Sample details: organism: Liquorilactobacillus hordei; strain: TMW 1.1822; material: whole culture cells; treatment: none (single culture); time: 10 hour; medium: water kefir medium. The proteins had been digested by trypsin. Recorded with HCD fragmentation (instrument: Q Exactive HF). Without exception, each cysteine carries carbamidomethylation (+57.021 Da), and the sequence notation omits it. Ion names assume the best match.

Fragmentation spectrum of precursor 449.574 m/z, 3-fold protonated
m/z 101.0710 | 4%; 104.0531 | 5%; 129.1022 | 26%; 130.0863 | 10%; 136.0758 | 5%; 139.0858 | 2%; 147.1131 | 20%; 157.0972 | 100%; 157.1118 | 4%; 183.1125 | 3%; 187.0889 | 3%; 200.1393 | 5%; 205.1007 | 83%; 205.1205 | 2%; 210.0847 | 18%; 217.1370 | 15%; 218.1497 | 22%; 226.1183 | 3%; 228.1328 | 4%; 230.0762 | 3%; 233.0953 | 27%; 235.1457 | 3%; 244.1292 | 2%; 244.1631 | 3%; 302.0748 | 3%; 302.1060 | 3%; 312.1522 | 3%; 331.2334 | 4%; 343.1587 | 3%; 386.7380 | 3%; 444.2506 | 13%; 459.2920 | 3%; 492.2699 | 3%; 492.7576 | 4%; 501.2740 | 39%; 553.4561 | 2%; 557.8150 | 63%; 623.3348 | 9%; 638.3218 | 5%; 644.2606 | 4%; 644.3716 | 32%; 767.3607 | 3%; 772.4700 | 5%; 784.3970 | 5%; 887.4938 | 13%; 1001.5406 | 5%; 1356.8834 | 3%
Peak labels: 147.1131 = y(1) +K, 218.1497 = y(2) +A, 331.2334 = y(3) +I, 459.2920 = y(4) +Q, 644.3716 = y(6) +GQ, 772.4700 = y(7) +K, 386.7380 = y(7)^2, 887.4938 = y(8) +D, 444.2506 = y(8)^2, 1001.5406 = y(9) +N, 501.2740 = y(9)^2, 557.8150 = y(10)^2 +I, 623.3348 = y(11)^2 +M, 233.0953 = b(2) +TM, 129.1022 = y(1)-H2O, 130.0863 = y(1)-NH3, 200.1393 = y(2)-H2O, 492.2699 = y(9)-H2O^2, 492.7576 = y(9)-NH3^2, 205.1007 = a(2), 228.1328 = int. IN, 230.0762 = int. ND, 244.1292 = int. DK, 343.1587 = int. IND, 101.0710 = Imm-Q, 104.0531 = Imm-M
Suggested sequence: TMINDKGQQIAK
Certainty: 99%
Mods: none; Matched intensity: 68%; Cleavages seen: 10 of 11; Residues whose order the peaks leave open: G7-Q8